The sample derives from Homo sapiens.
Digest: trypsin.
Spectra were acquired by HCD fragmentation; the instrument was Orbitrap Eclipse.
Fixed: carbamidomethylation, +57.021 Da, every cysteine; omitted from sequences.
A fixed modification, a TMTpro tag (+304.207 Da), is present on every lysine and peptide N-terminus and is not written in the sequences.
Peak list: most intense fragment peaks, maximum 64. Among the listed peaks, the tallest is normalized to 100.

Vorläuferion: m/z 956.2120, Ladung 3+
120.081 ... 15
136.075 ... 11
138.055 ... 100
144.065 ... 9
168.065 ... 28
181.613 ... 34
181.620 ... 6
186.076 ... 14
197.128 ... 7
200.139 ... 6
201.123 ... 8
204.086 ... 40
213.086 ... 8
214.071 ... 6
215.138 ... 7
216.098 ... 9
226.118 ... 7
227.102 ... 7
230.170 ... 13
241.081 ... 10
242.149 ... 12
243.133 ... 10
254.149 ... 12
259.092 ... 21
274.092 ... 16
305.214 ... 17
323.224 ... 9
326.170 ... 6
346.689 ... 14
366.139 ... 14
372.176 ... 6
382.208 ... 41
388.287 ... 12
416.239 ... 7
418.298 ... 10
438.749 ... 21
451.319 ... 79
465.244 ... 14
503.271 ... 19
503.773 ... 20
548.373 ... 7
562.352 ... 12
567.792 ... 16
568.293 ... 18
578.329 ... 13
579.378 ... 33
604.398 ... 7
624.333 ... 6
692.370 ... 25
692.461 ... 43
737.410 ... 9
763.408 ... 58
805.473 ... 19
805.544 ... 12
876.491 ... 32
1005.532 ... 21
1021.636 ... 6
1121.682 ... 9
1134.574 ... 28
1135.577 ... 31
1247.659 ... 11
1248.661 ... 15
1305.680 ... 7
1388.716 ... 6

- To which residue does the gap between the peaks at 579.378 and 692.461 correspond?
  Spacing 113.083 -> leucine or isoleucine (L/I), residue mass 113.084.

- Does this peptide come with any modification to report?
  Negative.

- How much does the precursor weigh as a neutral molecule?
  2865.614 Da. Working: subtract the proton mass 1.00728 from the m/z, then multiply by 3.

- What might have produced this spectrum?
  CLNALEELGTLQVTSQILQK
Estimated probability: 99%
Alternatives: nothing close

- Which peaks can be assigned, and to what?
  [(305.214, "intact tag"), (372.176, "int. LEE"), (451.319, "y1"), (465.244, "b1"), (562.352, "y2-NH3"), (578.329, "b2"), (579.378, "y2"), (692.370, "b3"), (692.461, "y3"), (763.408, "b4"), (805.544, "y4"), (876.491, "b5"), (1005.532, "b6"), (1121.682, "y7"), (1134.574, "b7"), (1135.577, "b7+i"), (1247.659, "b8"), (1248.661, "b8+i")]

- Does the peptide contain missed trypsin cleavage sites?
  The peptide contains none.

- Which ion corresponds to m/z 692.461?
  At m/z 692.461 the ion is y3, which denotes the last 3 residues (LQK), charge 1+.

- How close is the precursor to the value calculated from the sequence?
  Calculated m/z 956.2116 implies an error of +0.4 ppm.